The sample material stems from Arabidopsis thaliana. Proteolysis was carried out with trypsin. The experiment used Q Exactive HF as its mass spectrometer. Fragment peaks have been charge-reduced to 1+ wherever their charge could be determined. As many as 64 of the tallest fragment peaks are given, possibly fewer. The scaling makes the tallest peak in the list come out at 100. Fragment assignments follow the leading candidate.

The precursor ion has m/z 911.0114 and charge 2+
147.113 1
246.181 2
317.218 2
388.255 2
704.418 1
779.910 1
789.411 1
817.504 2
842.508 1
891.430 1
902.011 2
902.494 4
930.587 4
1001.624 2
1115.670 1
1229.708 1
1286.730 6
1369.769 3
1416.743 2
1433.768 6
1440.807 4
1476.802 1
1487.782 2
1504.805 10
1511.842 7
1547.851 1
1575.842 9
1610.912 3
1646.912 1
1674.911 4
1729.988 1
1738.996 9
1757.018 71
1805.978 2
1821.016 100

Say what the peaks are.
y1 = 147.113 | y2 = 246.181 | y3 = 317.218 | y4 = 388.255 | b6 = 704.418 | b15-NH3^2+ = 779.910 | b7 = 817.504 | y9 = 891.430 | precursor-H2O^2+ = 902.011 | precursor-NH3^2+ = 902.494 | b8 = 930.587 | b9 = 1001.624 | b10 = 1115.670 | b11 = 1229.708 | b12 = 1286.730 | b13-CH4SO = 1369.769 | b13-NH3 = 1416.743 | b13 = 1433.768 | b14-CH4SO = 1440.807 | a14 = 1476.802 | b14-NH3 = 1487.782 | b14 = 1504.805 | b15-CH4SO = 1511.842 | a15 = 1547.851 | b15 = 1575.842 | b16-CH4SO = 1610.912 | y16-H2O = 1646.912 | b16 = 1674.911 | precursor = 1821.016

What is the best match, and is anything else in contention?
{"RPIHSILIANNGM[+15.9949]AAVK": "99%"}

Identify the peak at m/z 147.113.
m/z 147.113 is assigned as y1, that is, the last residue (K), charge 1+.

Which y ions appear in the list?
y1, y2, y3, y4 and y9.

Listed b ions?
b6, b7, b8, b9, b10, b11, b12, b13, b14, b15 and b16.

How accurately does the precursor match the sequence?
That is an error of -0.5 ppm, since the calculated m/z is 911.0118.